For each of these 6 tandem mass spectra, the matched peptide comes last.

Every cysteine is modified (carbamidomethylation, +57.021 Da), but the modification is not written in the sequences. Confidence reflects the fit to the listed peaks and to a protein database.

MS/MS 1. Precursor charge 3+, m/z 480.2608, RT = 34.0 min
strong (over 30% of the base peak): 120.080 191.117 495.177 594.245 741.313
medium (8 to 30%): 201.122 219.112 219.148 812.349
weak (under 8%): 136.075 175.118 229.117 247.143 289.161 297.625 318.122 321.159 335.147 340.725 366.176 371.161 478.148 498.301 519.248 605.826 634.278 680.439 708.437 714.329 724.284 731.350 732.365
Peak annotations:
mz,ion
175.118,y1
201.122,a2
229.117,b2
289.161,y2
498.301,b4
519.248,y4
605.826,y10++
634.278,y5
680.439,a6
708.437,b6
Candidate sequences:
* DLLRPIPDTENR	90%

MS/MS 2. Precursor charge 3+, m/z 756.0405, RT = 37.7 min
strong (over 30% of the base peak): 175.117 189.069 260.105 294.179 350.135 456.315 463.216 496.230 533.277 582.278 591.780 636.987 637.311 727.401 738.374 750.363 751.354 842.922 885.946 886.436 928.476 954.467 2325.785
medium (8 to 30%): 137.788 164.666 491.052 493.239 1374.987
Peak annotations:
mz,ion
175.117,y1
189.069,b2
260.105,b3
496.230,b5
533.277,y10++
582.278,y11-NH3++
727.401,y7
750.363,prec-NH3+++
885.946,y17++
928.476,y9
954.467,y18++
Candidate sequences:
* GMAVHSFSIGVDHNSPDVVAAR	90%

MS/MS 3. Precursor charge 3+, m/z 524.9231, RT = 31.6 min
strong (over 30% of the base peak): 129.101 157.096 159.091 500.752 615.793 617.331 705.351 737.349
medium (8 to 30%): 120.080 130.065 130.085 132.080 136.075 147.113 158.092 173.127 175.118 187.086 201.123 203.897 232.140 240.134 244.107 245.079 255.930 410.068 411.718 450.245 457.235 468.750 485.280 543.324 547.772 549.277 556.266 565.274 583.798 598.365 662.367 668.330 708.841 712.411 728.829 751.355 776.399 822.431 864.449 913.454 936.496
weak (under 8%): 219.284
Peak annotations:
mz,ion
129.101,a2
157.096,b2
158.092,y1-NH3
159.091,W immonium
175.118,y1
244.107,internal-GW
457.235,y7++
468.750,y8-CH4SO++
485.280,y4-CH4SO
500.752,y8++
549.277,y4
556.266,y9-H2O++
565.274,y9++
583.798,y10-CH4SO++
598.365,y5-CH4SO
615.793,y10++
662.367,y5
705.351,y12-CH4SO++
708.841,y11++
712.411,y6-CH4SO
728.829,y12-NH3++
737.349,y12++
776.399,y6
913.454,y7
936.496,y8-CH4SO
Candidate sequences:
* VGWTESHNLM(+15.99)NLR	99%

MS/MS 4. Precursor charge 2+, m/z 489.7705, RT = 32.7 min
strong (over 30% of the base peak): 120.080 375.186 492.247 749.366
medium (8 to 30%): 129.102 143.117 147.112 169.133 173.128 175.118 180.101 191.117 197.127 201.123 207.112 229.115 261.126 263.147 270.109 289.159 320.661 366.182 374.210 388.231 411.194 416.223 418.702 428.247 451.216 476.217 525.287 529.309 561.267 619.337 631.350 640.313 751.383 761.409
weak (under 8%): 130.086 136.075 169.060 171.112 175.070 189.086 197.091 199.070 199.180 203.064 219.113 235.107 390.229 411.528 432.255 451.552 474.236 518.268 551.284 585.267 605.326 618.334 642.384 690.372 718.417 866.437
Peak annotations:
mz,ion
129.102,y1-H2O
130.086,y1-NH3
147.112,y1
197.127,b2-CH4SO
261.126,b2
374.210,b3
428.247,y4-CH4SO
474.236,y4-H2O
492.247,y4
605.326,y5
718.417,y6
Candidate sequences:
* LM(+15.99)IIPTM(+15.99)K	90%

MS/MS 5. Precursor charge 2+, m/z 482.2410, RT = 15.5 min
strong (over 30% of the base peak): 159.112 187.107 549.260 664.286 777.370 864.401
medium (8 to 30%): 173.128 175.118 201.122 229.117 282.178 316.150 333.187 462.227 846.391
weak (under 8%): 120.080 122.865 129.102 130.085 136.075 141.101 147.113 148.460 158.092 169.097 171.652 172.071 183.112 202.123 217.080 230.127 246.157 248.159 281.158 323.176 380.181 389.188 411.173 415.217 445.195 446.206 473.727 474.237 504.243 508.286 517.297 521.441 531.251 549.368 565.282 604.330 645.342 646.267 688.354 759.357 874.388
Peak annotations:
mz,ion
158.092,y1-NH3
159.112,a2
169.097,b2-H2O
173.128,internal-SL-CO
175.118,y1
183.112,internal-SL-H2O
187.107,b2
201.122,internal-SL
202.123,internal-SL iso1
217.080,internal-SE
229.117,internal-LD
246.157,y2
282.178,b3-H2O
316.150,internal-SLD
333.187,y3
380.181,y7-H2O++
389.188,y7++
415.217,b4
462.227,y4
473.727,prec-NH3++
531.251,y5-H2O
549.260,y5
664.286,y6
759.357,y7-H2O
777.370,y7
846.391,y8-H2O
864.401,y8
Candidate sequences:
* VSLDSESAR	99%

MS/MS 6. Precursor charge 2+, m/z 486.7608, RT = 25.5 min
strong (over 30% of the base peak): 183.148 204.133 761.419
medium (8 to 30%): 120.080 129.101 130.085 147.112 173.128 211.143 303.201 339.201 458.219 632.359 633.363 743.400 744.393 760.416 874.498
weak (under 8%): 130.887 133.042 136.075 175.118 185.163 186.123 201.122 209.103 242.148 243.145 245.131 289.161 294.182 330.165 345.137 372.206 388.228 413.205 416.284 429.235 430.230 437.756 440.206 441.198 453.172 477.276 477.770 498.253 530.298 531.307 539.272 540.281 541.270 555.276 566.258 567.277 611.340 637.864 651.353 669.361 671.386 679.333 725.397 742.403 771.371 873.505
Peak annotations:
mz,ion
120.080,F immonium
129.101,y1-H2O
130.085,y1-NH3
147.112,y1
209.103,b2
294.182,y2
453.172,b4
566.258,b5
632.359,y5-NH3
679.333,b6
Candidate sequences:
* HADEIIFK	90%

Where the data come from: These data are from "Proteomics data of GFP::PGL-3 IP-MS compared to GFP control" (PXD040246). The material is from Caenorhabditis elegans. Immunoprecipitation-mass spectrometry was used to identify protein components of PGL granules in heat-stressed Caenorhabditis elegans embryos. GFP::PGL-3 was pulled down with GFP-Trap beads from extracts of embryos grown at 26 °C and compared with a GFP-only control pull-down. Cleavage enzyme: trypsin. The peptide ions were fragmented by HCD; the mass spectrometer was Orbitrap Exploris 480.